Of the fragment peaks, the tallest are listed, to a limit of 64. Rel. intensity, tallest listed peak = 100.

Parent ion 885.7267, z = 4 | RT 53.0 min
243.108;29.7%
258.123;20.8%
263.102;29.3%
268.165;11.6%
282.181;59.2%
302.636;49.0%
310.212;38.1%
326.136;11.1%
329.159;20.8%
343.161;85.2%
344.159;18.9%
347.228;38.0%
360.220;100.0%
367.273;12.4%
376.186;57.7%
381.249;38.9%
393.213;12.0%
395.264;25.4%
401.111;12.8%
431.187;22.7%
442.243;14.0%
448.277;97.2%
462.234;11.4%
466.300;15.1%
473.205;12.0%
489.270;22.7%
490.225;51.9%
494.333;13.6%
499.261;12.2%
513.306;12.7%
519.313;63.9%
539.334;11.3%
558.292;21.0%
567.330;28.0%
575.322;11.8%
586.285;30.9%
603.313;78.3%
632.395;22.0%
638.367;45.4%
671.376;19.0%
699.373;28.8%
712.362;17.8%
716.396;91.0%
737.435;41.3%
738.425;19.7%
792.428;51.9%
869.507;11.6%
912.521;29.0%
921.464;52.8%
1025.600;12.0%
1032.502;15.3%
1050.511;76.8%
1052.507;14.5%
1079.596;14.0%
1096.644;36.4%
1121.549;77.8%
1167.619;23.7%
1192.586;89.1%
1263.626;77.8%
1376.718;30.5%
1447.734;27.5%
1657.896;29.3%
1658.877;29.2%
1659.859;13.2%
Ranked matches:
  NLDFLLPVIAWAVSTNQPLAIAAAEEC[Carbamidomethyl]LATLSK (confident)
Modifications: carbamidomethylation on C27; Elemental formula: C161H259N39O48S; Calculated monoisotopic mass: 3538.8745 Da; Matched intensity: 78%; Backbone bonds with an ion: 20 of 32; Organism: Echinococcus multilocularis; Neutral mass: 3538.878 Da; Residues the ladder does not order: N1-D3, P7-V8, W11-Q17, P18-L19, L31-K33
Labelled peaks:
243.108 int. NQ
258.123 int. AW
263.102 int. DF
282.181 int. PLA
310.212 int. LPV
326.136 b3-17
329.159 int. AWA
343.161 b3
347.228 y3
376.186 int. LDF
381.249 int. PVIA
395.264 int. PLAI
431.187 int. STNQ
442.243 int. IAWA
448.277 y4
462.234 a4
466.300 int. PLAIA
473.205 b4-17
489.270 int. LDFL
490.225 b4
519.313 y5
567.330 int. PVIAW
575.322 a5
586.285 b5-17
603.313 b5
632.395 y6
638.367 int. PVIAWA
699.373 b6-17
716.396 b6
792.428 y7
912.521 b8
921.464 y8
1025.600 b9
1032.502 y9-18
1050.511 y9
1096.644 b10
1121.549 y10
1192.586 y11
1263.626 y12
1376.718 y13
1447.734 y14
1657.896 y16

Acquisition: organism=Echinococcus multilocularis. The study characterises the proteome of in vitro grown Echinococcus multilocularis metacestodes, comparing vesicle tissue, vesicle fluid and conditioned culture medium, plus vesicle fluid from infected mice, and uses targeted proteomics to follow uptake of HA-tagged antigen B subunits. Peptides were produced with trypsin as the protease. The spectra were recorded with HCD fragmentation.